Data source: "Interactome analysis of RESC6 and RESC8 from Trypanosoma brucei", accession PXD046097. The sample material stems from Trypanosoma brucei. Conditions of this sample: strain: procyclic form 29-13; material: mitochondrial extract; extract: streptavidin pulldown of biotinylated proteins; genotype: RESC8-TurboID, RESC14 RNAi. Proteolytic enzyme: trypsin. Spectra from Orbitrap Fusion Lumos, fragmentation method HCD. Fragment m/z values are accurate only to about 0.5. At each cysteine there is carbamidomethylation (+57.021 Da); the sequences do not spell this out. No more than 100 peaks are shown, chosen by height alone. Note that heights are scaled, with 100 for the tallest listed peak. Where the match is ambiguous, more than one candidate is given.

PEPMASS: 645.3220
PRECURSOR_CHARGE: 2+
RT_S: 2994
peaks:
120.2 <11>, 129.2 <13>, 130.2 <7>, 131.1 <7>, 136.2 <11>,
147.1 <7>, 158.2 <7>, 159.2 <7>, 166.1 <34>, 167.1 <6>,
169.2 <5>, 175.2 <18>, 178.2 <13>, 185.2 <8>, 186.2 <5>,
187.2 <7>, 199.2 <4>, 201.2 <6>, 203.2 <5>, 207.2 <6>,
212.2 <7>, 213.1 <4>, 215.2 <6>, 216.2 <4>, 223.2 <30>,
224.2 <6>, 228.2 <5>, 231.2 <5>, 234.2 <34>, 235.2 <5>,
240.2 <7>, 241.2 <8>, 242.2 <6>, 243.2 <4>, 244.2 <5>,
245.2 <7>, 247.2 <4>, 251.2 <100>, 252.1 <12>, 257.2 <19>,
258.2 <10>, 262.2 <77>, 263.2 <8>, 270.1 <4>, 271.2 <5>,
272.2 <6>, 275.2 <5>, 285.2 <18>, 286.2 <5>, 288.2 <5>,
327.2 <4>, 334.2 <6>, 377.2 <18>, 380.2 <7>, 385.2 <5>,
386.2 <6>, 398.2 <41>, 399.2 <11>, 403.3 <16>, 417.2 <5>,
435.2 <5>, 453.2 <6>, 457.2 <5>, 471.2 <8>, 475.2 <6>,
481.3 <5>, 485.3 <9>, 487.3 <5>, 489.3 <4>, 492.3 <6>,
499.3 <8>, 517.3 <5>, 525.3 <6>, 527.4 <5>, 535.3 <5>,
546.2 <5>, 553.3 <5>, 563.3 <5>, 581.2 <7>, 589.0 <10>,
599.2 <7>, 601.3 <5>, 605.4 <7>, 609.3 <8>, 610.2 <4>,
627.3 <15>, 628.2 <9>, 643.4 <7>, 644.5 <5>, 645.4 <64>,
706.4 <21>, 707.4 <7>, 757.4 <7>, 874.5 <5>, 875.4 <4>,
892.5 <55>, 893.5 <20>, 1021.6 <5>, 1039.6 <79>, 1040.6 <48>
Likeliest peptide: LHFWTIDDSR
ID confidence: high, 99%
Molecular formula: C59H84N16O17
Calculated monoisotopic mass: 1288.6200 Da
Error: +7.3 ppm
Bonds covered: 9 of 9
Source protein: Uncharacterized protein (Tb07.27E10.630, Q57ZF7)
Stretches of unproven order: none
Peak assignments: y1 = 175.2 | y2 = 262.2 | y3 = 377.2 | y4 = 492.3 | y5 = 605.4 | y6 = 706.4 | y7 = 892.5 | y8 = 1039.6 | y9(2+) = 589.0 | b2 = 251.2 | b3 = 398.2 | y1-NH3 = 158.2 | y2-H2O = 244.2 | y2-NH3 = 245.2 | y4-NH3 = 475.2 | y7-H2O = 874.5 | y8-H2O = 1021.6 | b3-H2O = 380.2 | a2 = 223.2 | Imm-F = 120.2 | b3 iso1 = 399.2 | y6 iso1 = 707.4 | y7 iso1 = 893.5 | y8 iso1 = 1040.6